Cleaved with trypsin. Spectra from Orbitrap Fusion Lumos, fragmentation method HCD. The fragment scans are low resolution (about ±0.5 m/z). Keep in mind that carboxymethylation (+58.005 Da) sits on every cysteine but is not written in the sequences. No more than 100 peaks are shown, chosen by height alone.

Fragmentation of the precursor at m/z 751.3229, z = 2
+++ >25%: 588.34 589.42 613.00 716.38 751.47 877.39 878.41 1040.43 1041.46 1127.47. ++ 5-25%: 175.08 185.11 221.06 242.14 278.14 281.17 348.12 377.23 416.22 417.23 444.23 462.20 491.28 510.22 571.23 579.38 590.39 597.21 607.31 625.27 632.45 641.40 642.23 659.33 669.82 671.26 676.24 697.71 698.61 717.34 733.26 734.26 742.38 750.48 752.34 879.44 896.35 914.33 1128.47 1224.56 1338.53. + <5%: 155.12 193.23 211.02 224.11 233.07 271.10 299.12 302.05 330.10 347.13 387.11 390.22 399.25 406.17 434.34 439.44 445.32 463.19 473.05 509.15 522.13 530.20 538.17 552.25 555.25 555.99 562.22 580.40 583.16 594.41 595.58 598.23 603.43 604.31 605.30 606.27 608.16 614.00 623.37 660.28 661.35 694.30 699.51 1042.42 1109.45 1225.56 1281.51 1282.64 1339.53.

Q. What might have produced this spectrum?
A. YGGPSYCGAPTSQR
ID confidence: 0.99
Alternatives: none

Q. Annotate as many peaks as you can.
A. 175.08 -> y1, 390.22 -> y3, 491.28 -> y4, 588.34 -> y5, 659.33 -> y6, 716.38 -> y7, 877.39 -> y8, 1040.43 -> y9, 1127.47 -> y10, 1224.56 -> y11, 613.00 -> y11++, 1281.51 -> y12, 1338.53 -> y13, 669.82 -> y13++, 221.06 -> b2, 278.14 -> b3, 462.20 -> b5, 625.27 -> b6, 914.33 -> b9, 1109.45 -> y10-H2O, 444.23 -> b5-H2O, 607.31 -> b6-H2O, 896.35 -> b9-H2O, 347.13 -> a4, 597.21 -> a6, 641.40 -> y12++ or y6-H2O, 445.32 -> b5-H2O isotope, 589.42 -> y5 isotope, 660.28 -> y6 isotope, 717.34 -> y7 isotope, 878.41 -> y8 isotope, 1041.46 -> y9 isotope, 1128.47 -> y10 isotope, 1225.56 -> y11 isotope, 1282.64 -> y12 isotope, 1339.53 -> y13 isotope

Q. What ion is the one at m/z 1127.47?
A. mz=1127.47; ion=y10; description=the last 10 residues (SYCGAPTSQR), charge 1+